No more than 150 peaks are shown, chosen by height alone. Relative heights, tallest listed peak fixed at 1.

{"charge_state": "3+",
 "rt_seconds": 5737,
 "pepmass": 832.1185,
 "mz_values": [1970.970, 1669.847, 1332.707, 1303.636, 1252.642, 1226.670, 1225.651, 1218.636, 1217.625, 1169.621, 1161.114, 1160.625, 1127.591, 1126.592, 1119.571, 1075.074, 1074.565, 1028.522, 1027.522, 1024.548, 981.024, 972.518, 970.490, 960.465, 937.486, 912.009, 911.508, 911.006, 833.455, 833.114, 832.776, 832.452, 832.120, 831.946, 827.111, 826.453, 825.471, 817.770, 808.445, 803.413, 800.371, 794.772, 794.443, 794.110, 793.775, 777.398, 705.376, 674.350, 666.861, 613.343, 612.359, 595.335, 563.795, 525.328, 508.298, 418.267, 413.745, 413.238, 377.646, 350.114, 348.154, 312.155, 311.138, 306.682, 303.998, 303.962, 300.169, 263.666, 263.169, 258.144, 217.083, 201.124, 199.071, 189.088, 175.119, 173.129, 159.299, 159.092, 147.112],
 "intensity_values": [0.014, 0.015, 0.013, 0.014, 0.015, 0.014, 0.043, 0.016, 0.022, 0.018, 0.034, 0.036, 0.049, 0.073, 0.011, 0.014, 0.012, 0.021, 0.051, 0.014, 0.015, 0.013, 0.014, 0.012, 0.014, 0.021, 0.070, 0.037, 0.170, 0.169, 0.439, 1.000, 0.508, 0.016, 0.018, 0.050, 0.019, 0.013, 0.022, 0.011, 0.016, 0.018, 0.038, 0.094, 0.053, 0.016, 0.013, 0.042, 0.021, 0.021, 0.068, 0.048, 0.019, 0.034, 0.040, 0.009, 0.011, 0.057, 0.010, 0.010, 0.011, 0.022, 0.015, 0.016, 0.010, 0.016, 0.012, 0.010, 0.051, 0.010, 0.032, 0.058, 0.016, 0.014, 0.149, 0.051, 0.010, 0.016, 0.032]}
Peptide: DTLTSRPAQGVVTTLENVSPPRR (prob. 0.90)
Mods: none | Calculated monoisotopic mass: 2493.3299 Da | Matched intensity: 70% | Bond coverage: 11 of 22 | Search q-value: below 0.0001 | Species: Homo sapiens | Precursor neutral mass: 2493.334 Da
Peak annotations: 173.129 = int VT-CO; 175.119 = y1; 189.088 = a2; 199.071 = b2-H2O; 201.124 = int VT; 217.083 = b2; 263.169 = y4++; 306.682 = y5++; 312.155 = b3-H2O; 413.238 = y7++; 508.298 = y4-NH3; 525.328 = y4; 563.795 = b11++; 595.335 = y5-NH3; 612.359 = y5; 613.343 = b12++; 674.350 = b6; 705.376 = b14-H2O++; 793.775 = y22+++; 794.110 = y22+++ M+1; 794.443 = y22+++ M+2; 794.772 = y22+++ M+3; 808.445 = y7-NH3; 825.471 = y7; 826.453 = parent-NH3+++; 832.120 = parent+++; 832.452 = parent+++ M+1; 911.006 = y17++; 911.508 = y17++ M+1; 912.009 = y17++ M+2; 937.486 = y8-NH3; 970.490 = b9; 1027.522 = b10; 1028.522 = b10 M+1; 1074.565 = y20-NH3++; 1075.074 = y20-NH3++ M+1; 1126.592 = b11; 1127.591 = b11 M+1; 1160.625 = b22++; 1225.651 = b12; 1252.642 = y11-NH3; 1669.847 = b16

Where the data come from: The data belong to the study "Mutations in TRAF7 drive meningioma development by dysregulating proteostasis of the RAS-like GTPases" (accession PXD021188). Sample: Homo sapiens. Conditions of this sample: material: primary meningeal cells; extract: tryptic digest, total proteome. The digest was prepared with trypsin. Recorded on Q Exactive HF.